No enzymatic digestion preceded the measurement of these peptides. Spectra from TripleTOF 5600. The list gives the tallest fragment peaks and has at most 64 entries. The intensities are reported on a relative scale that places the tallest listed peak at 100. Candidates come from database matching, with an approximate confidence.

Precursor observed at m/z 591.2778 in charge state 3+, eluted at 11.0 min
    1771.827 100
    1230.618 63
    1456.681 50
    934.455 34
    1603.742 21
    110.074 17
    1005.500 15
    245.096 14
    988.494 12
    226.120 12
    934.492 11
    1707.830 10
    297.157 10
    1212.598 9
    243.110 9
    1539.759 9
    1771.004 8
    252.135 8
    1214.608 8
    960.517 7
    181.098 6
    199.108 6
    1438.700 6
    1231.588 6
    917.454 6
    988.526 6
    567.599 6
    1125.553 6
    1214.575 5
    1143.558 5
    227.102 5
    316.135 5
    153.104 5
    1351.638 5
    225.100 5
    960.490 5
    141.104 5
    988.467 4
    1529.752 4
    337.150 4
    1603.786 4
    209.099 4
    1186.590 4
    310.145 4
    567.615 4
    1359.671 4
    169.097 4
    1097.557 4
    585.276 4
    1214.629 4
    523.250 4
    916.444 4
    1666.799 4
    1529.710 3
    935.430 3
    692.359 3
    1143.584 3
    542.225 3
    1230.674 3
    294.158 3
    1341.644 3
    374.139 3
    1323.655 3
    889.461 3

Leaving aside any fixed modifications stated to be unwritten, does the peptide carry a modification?
Yes, record oxidation on M3.

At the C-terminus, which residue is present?
That is serine (S).

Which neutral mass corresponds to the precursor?
It comes to 1770.812 Da, via (m/z − 1.00728) × 3.

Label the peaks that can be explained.
110.074 -> immonium H, 141.104 -> a2+, 169.097 -> b2+, 199.108 -> internal-PE-CO, 225.100 -> y2-H2O+, 226.120 -> internal-PQ, 227.102 -> internal-PE, 243.110 -> y2+, 245.096 -> internal-PM[+15.9949], 252.135 -> b3-CH4SO+, 297.157 -> internal-PQA, 316.135 -> b3+, 374.139 -> internal-M[+15.9949]PE, 523.250 -> internal-PEPQA, 542.225 -> b5+, 567.599 -> y15+++, 585.276 -> parent-H2O+++, 692.359 -> internal-PGRYFA, 916.444 -> y8-H2O+, 917.454 -> b9-H2O+, 934.455 -> y8+, 935.430 -> b9+, 988.467 -> y9-NH3+, 1005.500 -> y9+, 1212.598 -> y11-H2O+, 1230.618 -> y11+, 1341.644 -> y12-H2O+, 1359.671 -> y12+, 1438.700 -> y13-H2O+, 1456.681 -> y13+, 1529.710 -> b14+, 1539.759 -> y14-CH4SO+, 1603.742 -> y14+, 1666.799 -> b15+, 1771.827 -> parent+

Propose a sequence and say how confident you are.
APM[+15.9949]PEPQAPGRYFAHS
Estimated probability: 99%